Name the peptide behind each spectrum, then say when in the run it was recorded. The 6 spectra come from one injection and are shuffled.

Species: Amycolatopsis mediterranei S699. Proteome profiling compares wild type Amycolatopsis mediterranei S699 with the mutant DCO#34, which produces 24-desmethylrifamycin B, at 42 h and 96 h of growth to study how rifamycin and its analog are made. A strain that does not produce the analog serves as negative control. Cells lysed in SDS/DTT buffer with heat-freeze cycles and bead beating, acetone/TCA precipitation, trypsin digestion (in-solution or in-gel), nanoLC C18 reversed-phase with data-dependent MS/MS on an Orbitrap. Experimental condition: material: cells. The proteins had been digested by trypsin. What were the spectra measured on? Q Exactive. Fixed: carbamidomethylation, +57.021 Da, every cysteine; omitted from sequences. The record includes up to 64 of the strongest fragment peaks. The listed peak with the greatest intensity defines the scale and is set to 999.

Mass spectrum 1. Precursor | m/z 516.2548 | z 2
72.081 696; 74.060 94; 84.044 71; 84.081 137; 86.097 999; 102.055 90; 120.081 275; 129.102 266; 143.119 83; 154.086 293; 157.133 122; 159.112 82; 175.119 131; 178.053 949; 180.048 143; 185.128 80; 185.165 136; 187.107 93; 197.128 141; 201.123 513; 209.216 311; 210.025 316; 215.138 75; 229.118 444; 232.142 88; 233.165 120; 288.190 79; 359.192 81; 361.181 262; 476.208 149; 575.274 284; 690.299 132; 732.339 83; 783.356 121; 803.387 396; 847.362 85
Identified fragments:
* 175.119 = y1
* 361.181 = y3
* 476.208 = y4
* 575.274 = y5
* 690.299 = y6
* 803.387 = y7
* 229.118 = b2
* 201.123 = a2
* 72.081 = imm(V)
* 84.044 = imm(E-H2O)
* 86.097 = imm(L/I)
* 102.055 = imm(E)
Proposed peptide: VELDVDGER
Est. probability: 99%
Retention time: 31.4 min

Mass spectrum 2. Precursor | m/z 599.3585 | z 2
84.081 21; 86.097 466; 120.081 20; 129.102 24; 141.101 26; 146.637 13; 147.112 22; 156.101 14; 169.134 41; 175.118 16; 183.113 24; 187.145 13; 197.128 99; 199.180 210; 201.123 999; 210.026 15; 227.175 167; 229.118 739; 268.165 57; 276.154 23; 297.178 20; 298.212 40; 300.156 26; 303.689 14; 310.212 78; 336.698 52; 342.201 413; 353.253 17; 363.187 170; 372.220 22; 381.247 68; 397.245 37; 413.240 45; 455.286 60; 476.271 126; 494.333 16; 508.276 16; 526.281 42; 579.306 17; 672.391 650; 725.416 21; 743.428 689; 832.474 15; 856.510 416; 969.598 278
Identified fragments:
* 147.112 = y1
* 276.154 = y2
* 363.187 = y3
* 476.271 = y4
* 672.391 = y6
* 336.698 = y6^2+
* 743.428 = y7
* 372.220 = y7^2+
* 856.510 = y8
* 969.598 = y9
* 229.118 = b2
* 342.201 = b3
* 455.286 = b4
* 129.102 = y1-H2O
* 725.416 = y7-H2O
* 201.123 = a2
* 169.134 = int. PV-CO
* 197.128 = int. PV
* 199.180 = int. IL-CO
* 227.175 = int. IL
* 268.165 = int. APV
* 298.212 = int. LLA
* 310.212 = int. PVI
* 381.247 = int. LAPV
* 397.245 = int. PVIS
* 84.081 = imm(K-NH3)
* 86.097 = imm(L/I)
Proposed peptide: DILLAPVISEK
Est. probability: 99%
Retention time: 55.0 min

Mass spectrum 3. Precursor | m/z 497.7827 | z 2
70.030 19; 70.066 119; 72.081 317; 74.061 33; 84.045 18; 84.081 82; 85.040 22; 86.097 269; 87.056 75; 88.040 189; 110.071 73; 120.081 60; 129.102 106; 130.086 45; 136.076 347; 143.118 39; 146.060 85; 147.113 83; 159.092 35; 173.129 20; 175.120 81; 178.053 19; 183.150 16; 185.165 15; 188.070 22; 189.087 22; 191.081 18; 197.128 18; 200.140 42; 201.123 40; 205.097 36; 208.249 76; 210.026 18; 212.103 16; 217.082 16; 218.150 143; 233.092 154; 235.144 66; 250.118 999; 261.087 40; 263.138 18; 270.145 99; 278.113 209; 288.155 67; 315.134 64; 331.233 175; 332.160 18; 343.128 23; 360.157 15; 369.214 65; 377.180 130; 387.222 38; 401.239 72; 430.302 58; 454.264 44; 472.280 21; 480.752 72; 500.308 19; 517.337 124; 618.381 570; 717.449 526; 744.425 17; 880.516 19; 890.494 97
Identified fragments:
* 147.113 = y1
* 218.150 = y2
* 331.233 = y3
* 430.302 = y4
* 517.337 = y5
* 618.381 = y6
* 717.449 = y7
* 880.516 = y8
* 278.113 = b2
* 377.180 = b3
* 129.102 = y1-H2O
* 130.086 = y1-NH3
* 200.140 = y2-H2O
* 201.123 = y2-NH3
* 500.308 = y5-NH3
* 261.087 = b2-NH3
* 360.157 = b3-NH3
* 87.056 = a1
* 250.118 = a2
* 189.087 = int. TS
* 235.144 = int. YV-CO
* 263.138 = int. YV
* 270.145 = int. VTS-H2O
* 288.155 = int. VTS
* 387.222 = int. VTSV
* 401.239 = int. TSVL
* 72.081 = imm(V)
* 74.061 = imm(T)
* 84.081 = imm(K-NH3)
* 86.097 = imm(L/I)
* 136.076 = imm(Y)
Proposed peptide: NYVTSVLAK
Est. probability: 99%
Retention time: 38.0 min

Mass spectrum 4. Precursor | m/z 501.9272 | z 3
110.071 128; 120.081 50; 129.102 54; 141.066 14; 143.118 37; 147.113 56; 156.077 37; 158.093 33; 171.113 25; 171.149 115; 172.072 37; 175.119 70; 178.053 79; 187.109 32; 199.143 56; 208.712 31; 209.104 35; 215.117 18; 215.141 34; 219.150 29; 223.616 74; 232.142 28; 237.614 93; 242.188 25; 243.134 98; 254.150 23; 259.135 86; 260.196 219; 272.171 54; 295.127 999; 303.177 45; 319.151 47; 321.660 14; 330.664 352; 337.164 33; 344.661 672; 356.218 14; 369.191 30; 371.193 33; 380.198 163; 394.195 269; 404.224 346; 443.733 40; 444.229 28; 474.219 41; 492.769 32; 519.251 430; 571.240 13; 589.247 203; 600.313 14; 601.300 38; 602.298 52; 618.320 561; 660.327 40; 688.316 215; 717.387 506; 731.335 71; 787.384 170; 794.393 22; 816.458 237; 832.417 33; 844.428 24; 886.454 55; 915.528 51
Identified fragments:
* 175.119 = y1
* 232.142 = y2
* 303.177 = y3
* 404.224 = y4
* 519.251 = y5
* 618.320 = y6
* 717.387 = y7
* 816.458 = y8
* 915.528 = y9
* 209.104 = b2
* 337.164 = b3
* 474.219 = b4
* 237.614 = b4^2+
* 589.247 = b5
* 295.127 = b5^2+
* 688.316 = b6
* 344.661 = b6^2+
* 787.384 = b7
* 394.195 = b7^2+
* 886.454 = b8
* 443.733 = b8^2+
* 601.300 = b11^2+
* 158.093 = y1-NH3
* 600.313 = y6-H2O
* 319.151 = b3-H2O
* 571.240 = b5-H2O
* 171.149 = int. VV-CO
* 199.143 = int. VV
* 110.071 = imm(H)
Proposed peptide: HAQHDVVVVDTAGR
Est. probability: 99%
Retention time: 27.0 min

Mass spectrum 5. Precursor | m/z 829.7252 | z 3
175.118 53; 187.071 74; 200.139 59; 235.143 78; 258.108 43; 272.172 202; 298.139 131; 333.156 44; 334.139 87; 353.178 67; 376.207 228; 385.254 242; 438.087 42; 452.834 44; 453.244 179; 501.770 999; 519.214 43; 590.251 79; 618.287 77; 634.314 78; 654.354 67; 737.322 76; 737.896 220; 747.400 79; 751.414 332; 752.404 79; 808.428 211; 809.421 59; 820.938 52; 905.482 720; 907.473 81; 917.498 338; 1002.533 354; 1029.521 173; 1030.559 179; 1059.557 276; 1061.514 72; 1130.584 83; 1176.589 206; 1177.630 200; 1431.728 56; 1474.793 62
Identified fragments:
* 175.118 = y1
* 272.172 = y2
* 385.254 = y3
* 654.354 = y6
* 751.414 = y7
* 376.207 = y7^2+
* 808.428 = y8
* 905.482 = y9
* 453.244 = y9^2+
* 1002.533 = y10
* 501.770 = y10^2+
* 1059.557 = y11
* 1130.584 = y12
* 187.071 = b2
* 334.139 = b3
* 519.214 = b5
* 590.251 = b6
* 737.322 = b7
* 258.108 = int. GEA
* 333.156 = int. FGQ
Proposed peptide: DAFGQAFGETFGEAGPPGPPGDIPR
Est. probability: 99%
Probable second peptide in the scan: NAPEAFLGLLSGANTGK, charge 2, m/z 830.44; its peaks: y7 634.314, y8 747.400, y10 917.498, y15 1474.793
Retention time: 53.0 min

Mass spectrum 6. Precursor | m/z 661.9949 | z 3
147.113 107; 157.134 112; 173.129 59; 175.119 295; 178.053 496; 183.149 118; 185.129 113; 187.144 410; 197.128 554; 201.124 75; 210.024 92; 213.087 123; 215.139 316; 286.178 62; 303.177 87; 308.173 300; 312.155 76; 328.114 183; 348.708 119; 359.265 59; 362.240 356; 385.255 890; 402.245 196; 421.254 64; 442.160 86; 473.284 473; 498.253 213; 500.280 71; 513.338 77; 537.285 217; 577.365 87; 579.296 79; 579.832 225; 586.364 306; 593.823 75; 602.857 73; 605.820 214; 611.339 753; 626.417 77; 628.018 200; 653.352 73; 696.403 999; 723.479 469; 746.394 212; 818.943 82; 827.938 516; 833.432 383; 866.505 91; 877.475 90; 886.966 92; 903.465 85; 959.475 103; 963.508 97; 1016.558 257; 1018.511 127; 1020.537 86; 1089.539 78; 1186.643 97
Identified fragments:
* 175.119 = y1
* 303.177 = y2
* 402.245 = y3
* 473.284 = y4
* 586.364 = y5
* 746.394 = y6
* 833.432 = y7
* 1018.511 = y9
* 1089.539 = y10
* 185.129 = b2
* 286.178 = b3
* 157.134 = a2
Proposed peptide: IATFGNYQAGQSCIAVQR
Est. probability: 99%
Retention time: 40.8 min